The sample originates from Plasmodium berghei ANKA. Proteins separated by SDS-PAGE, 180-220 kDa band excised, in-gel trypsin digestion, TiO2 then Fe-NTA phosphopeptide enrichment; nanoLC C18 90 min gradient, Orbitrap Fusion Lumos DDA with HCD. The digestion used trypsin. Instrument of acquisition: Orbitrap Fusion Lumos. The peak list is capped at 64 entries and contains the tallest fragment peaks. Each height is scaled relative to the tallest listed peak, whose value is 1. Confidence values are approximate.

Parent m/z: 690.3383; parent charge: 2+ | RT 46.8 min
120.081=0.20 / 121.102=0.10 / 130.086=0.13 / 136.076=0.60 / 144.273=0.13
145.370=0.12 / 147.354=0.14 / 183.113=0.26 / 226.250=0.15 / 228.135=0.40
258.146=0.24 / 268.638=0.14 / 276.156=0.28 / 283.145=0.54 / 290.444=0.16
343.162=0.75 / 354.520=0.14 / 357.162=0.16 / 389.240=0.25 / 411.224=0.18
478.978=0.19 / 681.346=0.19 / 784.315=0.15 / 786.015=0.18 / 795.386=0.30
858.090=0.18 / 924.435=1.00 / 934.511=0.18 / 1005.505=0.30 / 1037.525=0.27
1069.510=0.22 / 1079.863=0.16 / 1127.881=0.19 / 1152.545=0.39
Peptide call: LNDIENEYIEK
Confidence: 99%
PTMs: none | Theoretical neutral mass: 1378.6616 Da | Mass error: +0.3 ppm | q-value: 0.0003 | Protein: Repetitive organellar protein, putative (PBANKA_0301000, A0A509AHG7) | Precursor neutral mass: 1378.662 Da | Order not shown by the fragments: L1-N2, E7-Y8, E10-K11
What each peak is:
924.435 y7
343.162 b3
136.076 imm. Y
228.135 b2
1152.545 y9
795.386 y6
276.156 y2
1037.525 y8
389.240 y3
258.146 y2-H2O
681.346 y5
130.086 y1-NH3